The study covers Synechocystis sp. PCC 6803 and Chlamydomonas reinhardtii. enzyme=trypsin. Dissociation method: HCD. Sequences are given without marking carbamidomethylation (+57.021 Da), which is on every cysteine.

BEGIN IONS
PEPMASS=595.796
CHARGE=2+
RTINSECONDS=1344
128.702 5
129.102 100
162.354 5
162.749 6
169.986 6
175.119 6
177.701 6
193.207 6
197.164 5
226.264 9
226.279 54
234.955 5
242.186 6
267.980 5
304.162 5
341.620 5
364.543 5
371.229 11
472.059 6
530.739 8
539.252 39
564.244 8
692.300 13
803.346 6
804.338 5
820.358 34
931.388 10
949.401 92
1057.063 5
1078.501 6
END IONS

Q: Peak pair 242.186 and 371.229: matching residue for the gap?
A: The distance between the peaks is 129.043, which fits the residue mass of glutamate (E), 129.043.

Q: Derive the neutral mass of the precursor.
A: A neutral mass of 1189.577 Da follows from (m/z − 1.00728) × 2.

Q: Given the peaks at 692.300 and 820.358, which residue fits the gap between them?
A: Gap of 128.058 observed, consistent with residue mass 128.059 for glutamine (Q).

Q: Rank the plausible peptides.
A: IKEQQEMER
Estimated confidence: very strong

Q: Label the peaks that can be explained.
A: 175.119: y1, 242.186: b2, 304.162: y2, 371.229: b3, 530.739: y8-NH3^2+, 539.252: y8^2+, 564.244: y4, 692.300: y5, 820.358: y6, 931.388: y7-H2O, 949.401: y7